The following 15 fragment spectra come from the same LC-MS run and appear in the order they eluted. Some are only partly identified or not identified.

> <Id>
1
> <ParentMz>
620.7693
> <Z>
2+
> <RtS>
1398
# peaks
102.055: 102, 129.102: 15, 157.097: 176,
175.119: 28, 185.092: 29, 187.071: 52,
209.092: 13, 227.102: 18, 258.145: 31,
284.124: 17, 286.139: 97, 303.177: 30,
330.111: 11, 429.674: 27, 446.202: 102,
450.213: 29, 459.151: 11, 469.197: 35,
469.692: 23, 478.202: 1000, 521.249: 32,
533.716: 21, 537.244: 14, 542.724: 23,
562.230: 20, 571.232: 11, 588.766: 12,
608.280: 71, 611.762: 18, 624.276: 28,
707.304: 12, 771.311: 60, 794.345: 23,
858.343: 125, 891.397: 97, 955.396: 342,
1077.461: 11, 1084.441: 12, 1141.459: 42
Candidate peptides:
1) VGEPSM[+31.9898]SAM[+15.9949]QR: high, 90%
Error: +1.3 ppm | Bond coverage: 10 of 10
Fragment assignments: 175.119 y1, 303.177 y2, 450.213 y3, 521.249 y4, 608.280 y5, 771.311 y6, 858.343 y7, 429.674 y7++, 955.396 y8, 478.202 y8++, 1084.441 y9, 542.724 y9++, 1141.459 y10, 571.232 y10++, 157.097 b2, 286.139 b3, 794.345 y7-CH4SO, 891.397 y8-CH4SO, 446.202 y8-CH4SO++, 469.197 y8-H2O++, 469.692 y8-NH3++, 533.716 y9-H2O++, 1077.461 y10-CH4SO, 562.230 y10-H2O++, 129.102 a2, 258.145 a3, 588.766 p-CH4SO++, 611.762 p-H2O++, 185.092 internal PS, 187.071 internal GE, 209.092 internal EP-H2O, 227.102 internal EP, 284.124 internal GEP, 102.055 imm(E)

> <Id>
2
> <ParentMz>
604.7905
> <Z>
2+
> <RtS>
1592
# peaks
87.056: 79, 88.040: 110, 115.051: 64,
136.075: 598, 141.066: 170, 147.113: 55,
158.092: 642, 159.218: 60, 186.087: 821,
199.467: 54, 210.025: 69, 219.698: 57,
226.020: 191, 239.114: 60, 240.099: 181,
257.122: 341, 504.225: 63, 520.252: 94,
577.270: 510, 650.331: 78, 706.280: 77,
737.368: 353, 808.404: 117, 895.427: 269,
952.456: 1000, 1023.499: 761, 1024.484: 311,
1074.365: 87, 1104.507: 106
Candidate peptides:
1) NAAGSASSSTS[+27.9949]LK: very low, 20%
2) NAAGSASS[+27.9949]STSLK: very low, 20%
3) NAAGSASSS[+27.9949]TSLK: very low, 20%
4) NAAGSASSST[+27.9949]SLK: very low, 20%
5) something else: very low, 20%
Fragment assignments (top candidate): 147.113 y1, 650.331 y6, 737.368 y7, 808.404 y8, 895.427 y9, 952.456 y10, 1023.499 y11, 186.087 b2, 257.122 b3, 239.114 b3-H2O, 240.099 b3-NH3, 87.056 a1, 158.092 a2

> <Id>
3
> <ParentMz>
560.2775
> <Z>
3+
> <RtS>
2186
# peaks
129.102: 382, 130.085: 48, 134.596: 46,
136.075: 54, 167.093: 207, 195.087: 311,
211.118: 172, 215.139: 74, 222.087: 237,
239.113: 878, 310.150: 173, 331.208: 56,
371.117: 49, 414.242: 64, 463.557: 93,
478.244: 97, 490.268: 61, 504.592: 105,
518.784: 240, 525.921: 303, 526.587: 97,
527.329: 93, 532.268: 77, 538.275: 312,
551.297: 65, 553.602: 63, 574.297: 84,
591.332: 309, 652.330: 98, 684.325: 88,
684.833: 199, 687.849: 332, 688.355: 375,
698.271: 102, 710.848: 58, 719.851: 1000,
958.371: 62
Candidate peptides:
1) THASDEGPYKLM[+15.9949]VGR at M+2: very high, 99%
Bond coverage: 8 of 14
Fragment assignments: 331.208 y3, 478.244 y4, 591.332 y5, 490.268 y8++, 518.784 y9++, 684.325 y12++, 719.851 y13++, 525.921 y14+++, 239.113 b2, 310.150 b3, 698.271 b7, 414.242 y4-CH4SO, 527.329 y5-CH4SO, 574.297 y5-NH3, 652.330 y12-CH4SO++, 687.849 y13-CH4SO++, 710.848 y13-H2O++, 211.118 a2, 538.275 p-CH4SO+++, 553.602 p-H2O+++, 136.075 imm(Y), 684.833 y12++ isotope, 688.355 y13-CH4SO++ isotope

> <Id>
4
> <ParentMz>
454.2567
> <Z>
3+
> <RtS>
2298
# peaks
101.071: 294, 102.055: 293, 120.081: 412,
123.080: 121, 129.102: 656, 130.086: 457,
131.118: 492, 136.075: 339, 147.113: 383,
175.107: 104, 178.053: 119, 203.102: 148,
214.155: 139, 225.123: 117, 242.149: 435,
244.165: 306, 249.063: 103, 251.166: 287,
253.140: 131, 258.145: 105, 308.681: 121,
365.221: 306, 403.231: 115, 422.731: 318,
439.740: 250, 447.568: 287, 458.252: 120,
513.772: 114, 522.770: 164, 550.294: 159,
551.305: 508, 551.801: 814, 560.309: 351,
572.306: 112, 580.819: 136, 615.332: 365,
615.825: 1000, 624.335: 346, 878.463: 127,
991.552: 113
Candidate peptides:
1) LQQLAEKFQQK: moderate, 75%
2) something else: very low, 25%
Fragment assignments: 147.113 y1, 403.231 y3, 550.294 y4, 878.463 y7, 439.740 y7++, 991.552 y8, 560.309 y9++, 624.335 y10++, 242.149 b2, 129.102 y1-H2O, 130.086 y1-NH3, 258.145 y2-NH3, 551.305 y9-H2O++, 551.801 y9-NH3++, 615.332 y10-H2O++, 615.825 y10-NH3++, 225.123 b2-NH3, 214.155 a2, 101.071 imm(Q), 102.055 imm(E), 120.081 imm(F)

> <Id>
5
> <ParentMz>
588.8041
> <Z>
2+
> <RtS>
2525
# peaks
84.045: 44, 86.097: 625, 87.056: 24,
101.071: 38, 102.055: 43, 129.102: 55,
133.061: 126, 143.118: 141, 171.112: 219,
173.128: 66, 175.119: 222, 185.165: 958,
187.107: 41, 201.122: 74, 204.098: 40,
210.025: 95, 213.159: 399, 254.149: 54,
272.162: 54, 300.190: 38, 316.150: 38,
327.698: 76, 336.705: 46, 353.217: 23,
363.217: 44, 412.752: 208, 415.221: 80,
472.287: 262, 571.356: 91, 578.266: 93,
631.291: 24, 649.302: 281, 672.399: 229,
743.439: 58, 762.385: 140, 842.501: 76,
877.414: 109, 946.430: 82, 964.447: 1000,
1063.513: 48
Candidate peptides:
1) LVSDIANAW[+31.9898]R: high, 85%
2) something else: very low, 15%
Error: +0.1 ppm | Bond coverage: 7 of 9
Fragment assignments: 175.119 y1, 578.266 y4, 649.302 y5, 762.385 y6, 877.414 y7, 964.447 y8, 1063.513 y9, 213.159 b2, 300.190 b3, 415.221 b4, 946.430 y8-H2O, 185.165 a2, 187.107 internal VS, 316.150 internal SDI, 86.097 imm(L/I), 87.056 imm(N)

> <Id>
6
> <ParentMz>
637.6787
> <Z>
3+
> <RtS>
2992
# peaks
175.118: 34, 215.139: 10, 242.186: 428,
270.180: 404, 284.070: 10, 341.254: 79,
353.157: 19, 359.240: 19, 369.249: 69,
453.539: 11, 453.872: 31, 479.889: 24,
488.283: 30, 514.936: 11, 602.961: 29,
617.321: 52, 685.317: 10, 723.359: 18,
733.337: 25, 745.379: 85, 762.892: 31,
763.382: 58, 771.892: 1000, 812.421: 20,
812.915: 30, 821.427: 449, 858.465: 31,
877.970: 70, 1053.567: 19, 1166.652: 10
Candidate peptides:
1) K[+27.9949]LVPSRDQTLQEELAR: low, 55%
2) [+27.9949]-KLVPSRDQTLQEELAR: very low, 35%
Fragment assignments (top candidate): 175.118 y1, 359.240 y3, 488.283 y4, 617.321 y5, 745.379 y6, 858.465 y7, 723.359 y12++, 771.892 y13++, 514.936 y13+++, 821.427 y14++, 877.970 y15++, 270.180 b2, 369.249 b3, 1053.567 b9, 1166.652 b10, 762.892 y13-H2O++, 763.382 y13-NH3++, 812.421 y14-H2O++, 812.915 y14-NH3++, 242.186 a2, 341.254 a3, 215.139 internal TL

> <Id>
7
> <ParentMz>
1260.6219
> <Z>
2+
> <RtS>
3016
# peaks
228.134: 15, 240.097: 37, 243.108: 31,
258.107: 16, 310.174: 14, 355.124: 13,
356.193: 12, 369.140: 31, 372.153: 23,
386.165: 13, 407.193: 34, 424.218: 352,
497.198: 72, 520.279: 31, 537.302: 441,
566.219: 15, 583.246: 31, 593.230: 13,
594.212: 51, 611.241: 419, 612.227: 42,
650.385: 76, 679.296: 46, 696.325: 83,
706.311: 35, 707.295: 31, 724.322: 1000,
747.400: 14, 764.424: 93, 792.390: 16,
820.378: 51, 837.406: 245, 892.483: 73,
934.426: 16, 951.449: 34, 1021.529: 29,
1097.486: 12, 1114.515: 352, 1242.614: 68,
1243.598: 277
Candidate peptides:
1) AGSLEEQMAGLRQQEQNIINYK: high, 90%
Error: -5.8 ppm | Bond coverage: 8 of 21
Fragment assignments: 310.174 y2, 424.218 y3, 537.302 y4, 650.385 y5, 764.424 y6, 892.483 y7, 1021.529 y8, 1243.598 b12, 407.193 y3-NH3, 520.279 y4-NH3, 747.400 y6-NH3, 356.193 internal QNI, 386.165 internal QQE

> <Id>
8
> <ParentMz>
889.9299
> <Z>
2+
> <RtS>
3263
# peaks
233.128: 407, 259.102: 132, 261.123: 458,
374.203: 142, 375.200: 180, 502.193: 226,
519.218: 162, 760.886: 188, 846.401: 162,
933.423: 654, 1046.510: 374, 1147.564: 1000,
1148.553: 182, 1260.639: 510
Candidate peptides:
1) SGNPYITLSS[+27.9949]QDINNK: very low, 35%
2) something else: moderate, 65%
Fragment assignments: 375.200 y3, 846.401 y7, 933.423 y8, 1046.510 y9, 1147.564 y10, 1260.639 y11, 760.886 y13++, 259.102 b3, 519.218 b5, 502.193 b5-NH3, 233.128 internal PY-CO, 261.123 internal PY

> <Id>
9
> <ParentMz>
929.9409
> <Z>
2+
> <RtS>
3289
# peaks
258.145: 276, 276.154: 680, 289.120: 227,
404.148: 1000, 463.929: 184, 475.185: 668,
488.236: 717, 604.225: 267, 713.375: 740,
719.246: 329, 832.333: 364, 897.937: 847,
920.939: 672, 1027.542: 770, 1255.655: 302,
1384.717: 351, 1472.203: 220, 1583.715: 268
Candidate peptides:
1) [+27.9949]-M[+15.9949]LDAEDIVNTPKPDEK: high, 90%
Error: +0.3 ppm | Bond coverage: 9 of 15
Fragment assignments: 276.154 y2, 488.236 y4, 713.375 y6, 1027.542 y9, 1255.655 y11, 289.120 b2, 404.148 b3, 475.185 b4, 604.225 b5, 719.246 b6, 832.333 b7, 1583.715 b14, 258.145 y2-H2O, 897.937 p-CH4SO++, 920.939 p-H2O++

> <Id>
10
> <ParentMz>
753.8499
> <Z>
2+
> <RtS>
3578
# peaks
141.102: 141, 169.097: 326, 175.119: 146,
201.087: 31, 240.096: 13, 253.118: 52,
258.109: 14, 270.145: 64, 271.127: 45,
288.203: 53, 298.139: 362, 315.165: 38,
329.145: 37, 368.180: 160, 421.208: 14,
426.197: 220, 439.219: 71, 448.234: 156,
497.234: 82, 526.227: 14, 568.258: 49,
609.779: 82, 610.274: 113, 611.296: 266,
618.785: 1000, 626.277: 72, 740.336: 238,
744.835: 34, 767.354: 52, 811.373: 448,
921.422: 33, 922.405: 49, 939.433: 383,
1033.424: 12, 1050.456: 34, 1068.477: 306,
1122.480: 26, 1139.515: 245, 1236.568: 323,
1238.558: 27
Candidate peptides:
1) [+27.9949]-ELPAEQAEYC[+57.0215]IR: moderate, 80%
2) something else: very low, 20%
Fragment assignments: 175.119 y1, 288.203 y2, 448.234 y3, 611.296 y4, 740.336 y5, 811.373 y6, 939.433 y7, 1068.477 y8, 1139.515 y9, 1236.568 y10, 618.785 y10++, 271.127 b2, 368.180 b3, 439.219 b4, 568.258 b5, 767.354 b7, 921.422 y7-H2O, 922.405 y7-NH3, 1050.456 y8-H2O, 526.227 y8-NH3++, 1122.480 y9-NH3, 609.779 y10-H2O++, 610.274 y10-NH3++, 253.118 b2-H2O, 421.208 b4-H2O, 744.835 p-H2O++, 141.102 internal PA-CO, 169.097 internal PA, 201.087 internal AE, 240.096 internal EQ-H2O, 258.109 internal EQ, 298.139 internal PAE, 329.145 internal AEQ, 426.197 internal PAEQ, 497.234 internal PAEQA, 626.277 internal PAEQAE

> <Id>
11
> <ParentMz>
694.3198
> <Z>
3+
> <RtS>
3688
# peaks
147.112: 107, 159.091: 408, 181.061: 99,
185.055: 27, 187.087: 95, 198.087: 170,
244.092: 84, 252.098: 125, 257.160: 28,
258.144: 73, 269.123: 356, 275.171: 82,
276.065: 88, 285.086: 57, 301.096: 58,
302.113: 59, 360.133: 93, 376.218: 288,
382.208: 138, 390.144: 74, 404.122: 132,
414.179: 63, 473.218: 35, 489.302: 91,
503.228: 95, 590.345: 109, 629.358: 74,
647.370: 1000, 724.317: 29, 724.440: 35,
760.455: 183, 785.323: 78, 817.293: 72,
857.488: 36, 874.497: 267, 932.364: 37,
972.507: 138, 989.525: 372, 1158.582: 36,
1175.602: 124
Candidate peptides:
1) C[+57.0215]QTIC[+57.0215]DQWDNLGTLTQK: moderate, 75%
2) something else: very low, 25%
Fragment assignments: 147.112 y1, 275.171 y2, 376.218 y3, 489.302 y4, 590.345 y5, 647.370 y6, 760.455 y7, 874.497 y8, 989.525 y9, 1175.602 y10, 390.144 b3, 503.228 b4, 257.160 y2-H2O, 258.144 y2-NH3, 629.358 y6-H2O, 1158.582 y10-NH3, 244.092 internal DQ, 276.065 internal C[+57.0215]D, 302.113 internal WD, 404.122 internal C[+57.0215]DQ, 159.091 imm(W)

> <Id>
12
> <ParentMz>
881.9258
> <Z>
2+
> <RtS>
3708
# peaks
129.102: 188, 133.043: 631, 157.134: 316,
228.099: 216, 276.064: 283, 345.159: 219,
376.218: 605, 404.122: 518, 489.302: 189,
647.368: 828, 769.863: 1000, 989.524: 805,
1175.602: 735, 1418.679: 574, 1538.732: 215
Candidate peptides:
1) AIC[+57.0215]DQWDNLGTLTQK: high, 90%
Error: +0.8 ppm | Bond coverage: 6 of 14
Fragment assignments: 376.218 y3, 489.302 y4, 647.368 y6, 989.524 y9, 1175.602 y10, 1418.679 y12, 345.159 b3, 129.102 y1-H2O, 157.134 a2, 276.064 internal C[+57.0215]D, 404.122 internal C[+57.0215]DQ, 133.043 imm(C(cam))

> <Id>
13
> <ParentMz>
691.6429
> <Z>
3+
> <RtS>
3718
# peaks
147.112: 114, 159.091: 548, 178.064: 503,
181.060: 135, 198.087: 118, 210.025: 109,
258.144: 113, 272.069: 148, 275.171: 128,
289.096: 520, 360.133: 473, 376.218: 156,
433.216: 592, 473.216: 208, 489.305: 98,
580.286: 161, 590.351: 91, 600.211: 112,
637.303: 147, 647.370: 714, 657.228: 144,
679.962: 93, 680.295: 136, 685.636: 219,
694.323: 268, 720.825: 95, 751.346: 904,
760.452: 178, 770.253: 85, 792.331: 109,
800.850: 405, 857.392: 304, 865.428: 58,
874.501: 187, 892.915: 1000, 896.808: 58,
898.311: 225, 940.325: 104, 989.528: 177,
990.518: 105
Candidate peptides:
1) C[+57.0215]QAIC[+57.0215]DQWDNLGTLTQK plus a sodium ion in place of a proton (+21.982 Da), site not determined: high, 90%
Fragment assignments: 147.112 y1, 275.171 y2, 376.218 y3, 489.305 y4, 590.351 y5, 647.370 y6, 760.452 y7, 874.501 y8, 989.528 y9, 800.850 y13++, 857.392 y14++, 892.915 y15++, 289.096 b2, 360.133 b3, 473.216 b4, 770.253 b6, 898.311 b7, 258.144 y2-NH3, 792.331 y13-NH3++, 272.069 b2-NH3, 685.636 p-H2O+++, 159.091 imm(W)

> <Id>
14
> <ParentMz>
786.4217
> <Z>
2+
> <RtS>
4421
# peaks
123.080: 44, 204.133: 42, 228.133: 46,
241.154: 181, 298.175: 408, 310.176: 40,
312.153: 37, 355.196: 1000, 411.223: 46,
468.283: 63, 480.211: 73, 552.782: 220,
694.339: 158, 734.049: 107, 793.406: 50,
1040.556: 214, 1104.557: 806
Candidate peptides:
1) [+27.9949]-VIGGLPDVVTIM[+15.9949]EGK: high, 90%
Error: +0.8 ppm | Bond coverage: 8 of 14
Fragment assignments: 204.133 y2, 480.211 y4, 694.339 y6, 793.406 y7, 1104.557 y10, 552.782 y10++, 241.154 b2, 298.175 b3, 355.196 b4, 468.283 b5, 1040.556 y10-CH4SO, 228.133 internal IGG, 312.153 internal PDV, 411.223 internal PDVV

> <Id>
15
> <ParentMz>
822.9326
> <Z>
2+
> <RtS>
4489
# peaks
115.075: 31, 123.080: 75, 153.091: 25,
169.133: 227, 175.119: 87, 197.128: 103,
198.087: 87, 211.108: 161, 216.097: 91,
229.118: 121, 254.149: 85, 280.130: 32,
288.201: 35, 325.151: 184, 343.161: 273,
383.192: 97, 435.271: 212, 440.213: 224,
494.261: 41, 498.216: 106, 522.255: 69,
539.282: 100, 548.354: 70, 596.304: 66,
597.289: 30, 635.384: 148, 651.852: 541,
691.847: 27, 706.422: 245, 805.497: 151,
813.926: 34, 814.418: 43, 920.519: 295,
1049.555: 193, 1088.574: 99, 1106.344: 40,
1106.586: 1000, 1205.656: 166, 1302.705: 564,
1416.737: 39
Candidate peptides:
1) [+27.9949]-VTNPVGEDVASIFLR: low, 55%
2) VT[+27.9949]NPVGEDVASIFLR: very low, 30%
Fragment assignments (top candidate): 175.119 y1, 288.201 y2, 435.271 y3, 548.354 y4, 635.384 y5, 706.422 y6, 805.497 y7, 920.519 y8, 1049.555 y9, 1106.586 y10, 1205.656 y11, 1302.705 y12, 651.852 y12++, 1416.737 y13, 229.118 b2, 343.161 b3, 440.213 b4, 539.282 b5, 596.304 b6, 1088.574 y10-H2O, 211.108 b2-H2O, 325.151 b3-H2O, 522.255 b5-NH3, 813.926 p-H2O++, 814.418 p-NH3++, 169.133 internal PV-CO, 197.128 internal PV, 198.087 internal TN-H2O, 216.097 internal TN, 254.149 internal PVG, 383.192 internal PVGE, 498.216 internal PVGED, 597.289 internal PVGEDV

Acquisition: The sample was prepared from Mus musculus. Anion exchange (Resource Q) peak fraction of mouse muscle plakoglobin complexes; SDS-PAGE, in-gel reduction, carbamidomethylation, trypsin digestion; C18 reverse-phase nanoLC, Q Exactive Plus, positive mode, top-10 HCD. The sample: extract: anion exchange (Resource Q) protein complex fraction, SDS-PAGE lane in-gel digest. The peptides come from proteins digested with trypsin. The technique used to fragment the peptides was HCD.